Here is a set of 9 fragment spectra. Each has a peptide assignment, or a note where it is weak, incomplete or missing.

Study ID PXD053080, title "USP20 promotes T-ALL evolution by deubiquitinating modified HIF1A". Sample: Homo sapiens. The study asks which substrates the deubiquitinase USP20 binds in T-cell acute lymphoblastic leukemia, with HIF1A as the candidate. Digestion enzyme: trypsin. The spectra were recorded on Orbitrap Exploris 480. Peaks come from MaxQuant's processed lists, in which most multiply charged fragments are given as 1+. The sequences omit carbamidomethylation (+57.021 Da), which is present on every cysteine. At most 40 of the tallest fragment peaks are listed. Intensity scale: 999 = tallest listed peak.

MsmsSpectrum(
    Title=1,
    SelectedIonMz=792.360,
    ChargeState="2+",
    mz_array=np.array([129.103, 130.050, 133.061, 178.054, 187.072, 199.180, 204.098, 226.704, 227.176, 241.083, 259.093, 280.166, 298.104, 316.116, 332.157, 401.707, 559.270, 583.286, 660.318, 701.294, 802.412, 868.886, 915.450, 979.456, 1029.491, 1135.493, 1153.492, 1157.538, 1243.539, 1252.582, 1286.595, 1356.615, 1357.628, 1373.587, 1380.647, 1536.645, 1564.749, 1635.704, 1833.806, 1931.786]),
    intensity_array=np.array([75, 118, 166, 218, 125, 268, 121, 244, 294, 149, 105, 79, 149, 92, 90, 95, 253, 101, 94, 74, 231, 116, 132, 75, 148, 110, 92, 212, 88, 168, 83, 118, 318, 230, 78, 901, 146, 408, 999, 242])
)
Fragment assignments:
y1 +N	133.061
y2 +A	204.098
y3 +Q	332.157
b9	979.456
b11 +SS	1153.492
b12 +V	1252.582
b13 +Q	1380.647
y2-NH3	187.072
b11-H2O	1135.493
Hits:
  KDTEAGETFSSVQAN: 0.90
Formula: C65H102N18O28
Calculated monoisotopic mass: 1582.7111 Da
Explained intensity: 13%
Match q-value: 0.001
Specificity: one end was not made by the enzyme
Residues the ladder does not order: K1-F9

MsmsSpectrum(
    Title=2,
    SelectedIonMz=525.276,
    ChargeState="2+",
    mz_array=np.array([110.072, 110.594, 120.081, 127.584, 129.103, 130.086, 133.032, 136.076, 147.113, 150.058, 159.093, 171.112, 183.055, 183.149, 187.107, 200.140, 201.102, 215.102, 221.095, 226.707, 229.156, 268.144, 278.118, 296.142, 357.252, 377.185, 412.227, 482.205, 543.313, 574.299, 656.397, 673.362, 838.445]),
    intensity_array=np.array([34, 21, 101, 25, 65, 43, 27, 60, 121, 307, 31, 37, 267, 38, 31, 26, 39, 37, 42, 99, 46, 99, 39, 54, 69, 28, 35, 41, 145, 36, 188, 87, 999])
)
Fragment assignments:
y1 +M	150.058
y2 +A	221.095
y3 +G	278.118
y4 +V	377.185
b2 +VA	171.112
b6	574.299
b7 +V	673.362
imm(F)	120.081
Hits:
  VAAQGFVVGAM: 0.99
Formula: C47H76N12O13S
Calculated monoisotopic mass: 1048.5376 Da
Explained intensity: 20%
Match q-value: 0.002
Specificity: one end was not made by the enzyme
Residues the ladder does not order: V1-A2, A3-F6

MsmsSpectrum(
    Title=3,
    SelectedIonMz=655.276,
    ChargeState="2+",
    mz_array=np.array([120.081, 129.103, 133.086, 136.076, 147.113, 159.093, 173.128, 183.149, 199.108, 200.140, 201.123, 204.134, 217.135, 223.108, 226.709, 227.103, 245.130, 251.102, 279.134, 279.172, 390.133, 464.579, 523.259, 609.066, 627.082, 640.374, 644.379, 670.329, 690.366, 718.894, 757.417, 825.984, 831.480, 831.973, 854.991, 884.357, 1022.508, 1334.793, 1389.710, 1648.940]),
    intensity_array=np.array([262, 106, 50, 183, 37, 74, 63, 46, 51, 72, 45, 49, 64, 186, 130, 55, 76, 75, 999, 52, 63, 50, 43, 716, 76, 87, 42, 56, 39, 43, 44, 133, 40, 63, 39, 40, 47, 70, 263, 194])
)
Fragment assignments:
y2 +PY	279.134
y4 +PF	523.259
y5 +F	670.329
b2 +SY	251.102
b7	884.357
a2	223.108
int(MEE)	390.133
imm(F)	120.081
imm(Y)	136.076
Hits:
  SYMEEFPFPY: 0.99
Formula: C64H80N10O18S
Calculated monoisotopic mass: 1308.5373 Da
Explained intensity: 40%
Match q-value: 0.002
Specificity: one end was not made by the enzyme
Residues the ladder does not order: S1-Y2, M3-E5, P9-Y10

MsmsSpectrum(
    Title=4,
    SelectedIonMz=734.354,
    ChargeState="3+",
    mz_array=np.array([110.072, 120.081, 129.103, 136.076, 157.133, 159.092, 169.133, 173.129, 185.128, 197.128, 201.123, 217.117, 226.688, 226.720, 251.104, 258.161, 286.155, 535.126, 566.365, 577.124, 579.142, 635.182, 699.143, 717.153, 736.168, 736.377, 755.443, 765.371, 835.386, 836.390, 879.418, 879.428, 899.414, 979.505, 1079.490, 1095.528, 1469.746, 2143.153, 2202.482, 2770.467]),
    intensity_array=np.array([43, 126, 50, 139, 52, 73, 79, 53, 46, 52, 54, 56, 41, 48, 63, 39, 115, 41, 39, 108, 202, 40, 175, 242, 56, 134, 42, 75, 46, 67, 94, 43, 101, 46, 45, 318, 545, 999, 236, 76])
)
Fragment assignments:
y2 +PT	217.117
y8	899.414
y10 +PV	1095.528
b2 +VW	286.155
b6	835.386
a2	258.161
imm(H)	110.072
imm(Y)	136.076
imm(W)	159.092
Hits:
  VWYEWAVTAPVCSAIHNPT: 0.85
Formula: C102H145N25O28S
Calculated monoisotopic mass: 2200.0412 Da
Explained intensity: 19%
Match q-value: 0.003
Specificity: one end was not made by the enzyme
Residues the ladder does not order: V1-W2, Y3-A6, V7-A9, P10-V11, C12-N17, P18-T19

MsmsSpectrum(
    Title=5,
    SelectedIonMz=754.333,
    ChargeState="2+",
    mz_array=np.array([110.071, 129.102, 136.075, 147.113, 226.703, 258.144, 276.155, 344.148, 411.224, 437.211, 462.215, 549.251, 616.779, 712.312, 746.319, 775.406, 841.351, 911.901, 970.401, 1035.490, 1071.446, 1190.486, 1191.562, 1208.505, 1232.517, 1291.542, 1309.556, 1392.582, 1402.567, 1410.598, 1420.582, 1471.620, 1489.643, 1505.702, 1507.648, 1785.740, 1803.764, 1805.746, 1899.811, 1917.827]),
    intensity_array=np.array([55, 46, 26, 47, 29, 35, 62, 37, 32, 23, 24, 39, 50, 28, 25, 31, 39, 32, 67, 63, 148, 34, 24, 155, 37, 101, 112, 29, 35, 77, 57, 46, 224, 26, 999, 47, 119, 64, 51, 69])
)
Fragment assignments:
y1 +K	147.113
y2 +E	276.155
y4 +GE	462.215
y5 +S	549.251
y6 +Y	712.312
y7 +E	841.351
y8 +E	970.401
y9 +T	1071.446
y10 +H	1208.505
y11 +T	1309.556
y12 +T	1410.598
b4	437.211
b11	1232.517
y1-H2O	129.102
y2-H2O	258.144
y10-H2O	1190.486
y11-H2O	1291.542
y12-H2O	1392.582
parent	1507.648
imm(H)	110.071
imm(Y)	136.075
Hits:
  PTTHTEEYSGEEK: 0.99
Formula: C63H94N16O27
Calculated monoisotopic mass: 1506.6474 Da
Explained intensity: 67%
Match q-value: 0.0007
Specificity: one end was not made by the enzyme
Residues the ladder does not order: G10-E11

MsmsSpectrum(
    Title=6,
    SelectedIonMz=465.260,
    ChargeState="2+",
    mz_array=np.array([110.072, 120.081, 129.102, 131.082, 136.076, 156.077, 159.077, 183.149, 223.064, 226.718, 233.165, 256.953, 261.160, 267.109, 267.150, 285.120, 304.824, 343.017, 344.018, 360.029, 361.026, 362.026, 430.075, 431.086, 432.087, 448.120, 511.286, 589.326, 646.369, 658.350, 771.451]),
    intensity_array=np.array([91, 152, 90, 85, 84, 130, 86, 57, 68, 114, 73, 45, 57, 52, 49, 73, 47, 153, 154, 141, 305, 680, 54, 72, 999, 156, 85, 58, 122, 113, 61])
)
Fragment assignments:
y1 +H	156.077
y2 +E	285.120
y4 +LL	511.286
y5 +F	658.350
y6 +L	771.451
b2 +SA	159.077
y2-H2O	267.109
a2	131.082
imm(H)	110.072
imm(F)	120.081
Hits:
  SALFLLEH: 0.99
Formula: C44H68N10O12
Calculated monoisotopic mass: 928.5018 Da
Explained intensity: 21%
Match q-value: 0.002
Specificity: one end was not made by the enzyme
Residues the ladder does not order: S1-A2

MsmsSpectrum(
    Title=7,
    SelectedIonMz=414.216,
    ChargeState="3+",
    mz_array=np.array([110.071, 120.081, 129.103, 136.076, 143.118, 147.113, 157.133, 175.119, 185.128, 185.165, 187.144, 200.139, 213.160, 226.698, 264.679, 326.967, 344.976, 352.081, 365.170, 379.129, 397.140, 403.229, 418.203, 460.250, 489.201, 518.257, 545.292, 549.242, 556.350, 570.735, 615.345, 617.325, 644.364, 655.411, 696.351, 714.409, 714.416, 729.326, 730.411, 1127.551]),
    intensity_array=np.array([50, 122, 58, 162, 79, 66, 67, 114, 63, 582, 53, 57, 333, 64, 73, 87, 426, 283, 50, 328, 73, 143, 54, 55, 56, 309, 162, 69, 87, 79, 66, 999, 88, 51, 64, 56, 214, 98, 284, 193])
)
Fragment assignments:
y1 +K	147.113
y6	729.326
y6++	365.170
y10	1127.551
y1-H2O	129.103
a2	143.118
imm(H)	110.071
Hits:
  LGELVHN(deam)GCIK: 0.25

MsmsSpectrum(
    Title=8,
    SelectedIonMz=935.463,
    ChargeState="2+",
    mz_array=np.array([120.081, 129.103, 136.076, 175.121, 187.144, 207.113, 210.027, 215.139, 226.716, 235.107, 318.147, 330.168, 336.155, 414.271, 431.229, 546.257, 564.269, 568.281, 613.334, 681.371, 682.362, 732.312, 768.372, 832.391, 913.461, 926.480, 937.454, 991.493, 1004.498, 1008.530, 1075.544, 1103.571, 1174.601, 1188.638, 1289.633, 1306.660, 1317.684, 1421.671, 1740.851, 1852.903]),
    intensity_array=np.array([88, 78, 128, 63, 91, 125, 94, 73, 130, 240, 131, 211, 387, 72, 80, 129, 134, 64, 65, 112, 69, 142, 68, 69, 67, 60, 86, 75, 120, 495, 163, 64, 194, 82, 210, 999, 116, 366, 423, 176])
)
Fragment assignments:
y5	568.281
y6 +L	681.371
y9 +PMV	1008.530
y12 +PSN	1306.660
y13 +D	1421.671
b2 +AY	235.107
b3 +T	336.155
b5 +ID	564.269
y9-NH3	991.493
y12-NH3	1289.633
b3-H2O	318.147
b4-H2O	431.229
b5-H2O	546.257
b14-H2O++	768.372
a2	207.113
int(TI-CO)	187.144
int(TI)	215.139
int(TID)	330.168
imm(Y)	136.076
Hits:
  AYTIDPSNPMVLNHLAN: 0.90
Formula: C82H128N22O26S
Calculated monoisotopic mass: 1868.9091 Da
Explained intensity: 63%
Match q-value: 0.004
Specificity: one end was not made by the enzyme
Residues the ladder does not order: A1-Y2, P6-N8, P9-V11, N13-N17

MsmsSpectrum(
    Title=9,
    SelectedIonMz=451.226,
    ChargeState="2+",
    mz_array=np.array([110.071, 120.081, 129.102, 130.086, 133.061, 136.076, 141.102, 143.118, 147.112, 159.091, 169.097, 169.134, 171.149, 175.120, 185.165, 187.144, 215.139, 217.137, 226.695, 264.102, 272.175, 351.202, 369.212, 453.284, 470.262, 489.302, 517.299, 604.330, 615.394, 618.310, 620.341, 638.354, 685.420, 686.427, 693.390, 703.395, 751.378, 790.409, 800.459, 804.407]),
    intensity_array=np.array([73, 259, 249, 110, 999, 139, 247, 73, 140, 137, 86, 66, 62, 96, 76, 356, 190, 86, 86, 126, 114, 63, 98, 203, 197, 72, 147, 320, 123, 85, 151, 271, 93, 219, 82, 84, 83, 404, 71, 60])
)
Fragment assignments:
y1 +N	133.061
y2 +M	264.102
b4	369.212
b5 +T	470.262
b7 +PA	638.354
b4-H2O	351.202
b7-H2O	620.341
b8-H2O	751.378
Hits:
  TPIGTPAMN: 0.98
Formula: C38H64N10O13S
Calculated monoisotopic mass: 900.4375 Da
Explained intensity: 30%
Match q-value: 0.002
Specificity: one end was not made by the enzyme
Residues the ladder does not order: T1-G4, P6-A7